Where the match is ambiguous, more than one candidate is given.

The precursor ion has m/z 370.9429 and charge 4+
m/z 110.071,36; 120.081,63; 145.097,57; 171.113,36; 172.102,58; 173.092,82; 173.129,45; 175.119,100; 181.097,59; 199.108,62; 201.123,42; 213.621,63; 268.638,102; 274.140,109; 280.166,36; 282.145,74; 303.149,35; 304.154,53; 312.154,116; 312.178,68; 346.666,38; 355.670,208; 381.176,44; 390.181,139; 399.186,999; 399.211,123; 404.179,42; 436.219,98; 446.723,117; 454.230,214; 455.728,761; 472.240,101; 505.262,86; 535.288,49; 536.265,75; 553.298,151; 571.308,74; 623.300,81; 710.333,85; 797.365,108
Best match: TATPTVLSSSHSHR
Estimated probability: 0.99
Competing matches: none in contention
Elemental formula: C61H101N21O22
Theoretical neutral mass: 1479.7430 Da
Share of listed intensity explained: 91%
Residues the ladder does not order: T1-A2, P4-T5
Explained peaks: [(175.119, "y1"), (312.178, "y2"), (399.211, "y3"), (536.265, "y4"), (268.638, "y4++"), (623.300, "y5"), (312.154, "y5++"), (710.333, "y6"), (355.670, "y6++"), (797.365, "y7"), (399.186, "y7++"), (455.728, "y8++"), (304.154, "y8+++"), (505.262, "y9++"), (173.092, "b2"), (274.140, "b3"), (472.240, "b5"), (571.308, "b6"), (436.219, "b13+++"), (303.149, "y5-H2O++"), (346.666, "y6-H2O++"), (390.181, "y7-H2O++"), (446.723, "y8-H2O++"), (454.230, "b5-H2O"), (553.298, "b6-H2O"), (145.097, "a2"), (171.113, "int. TP-CO"), (173.129, "int. TV-CO"), (181.097, "int. TP-H2O"), (199.108, "int. TP"), (201.123, "int. TV"), (110.071, "imm(H)")]

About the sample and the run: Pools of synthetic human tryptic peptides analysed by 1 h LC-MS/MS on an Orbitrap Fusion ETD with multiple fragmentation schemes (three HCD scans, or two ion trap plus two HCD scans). Experimental condition: run type: standard. Fragmentation type: HCD. Material: synthetic peptides.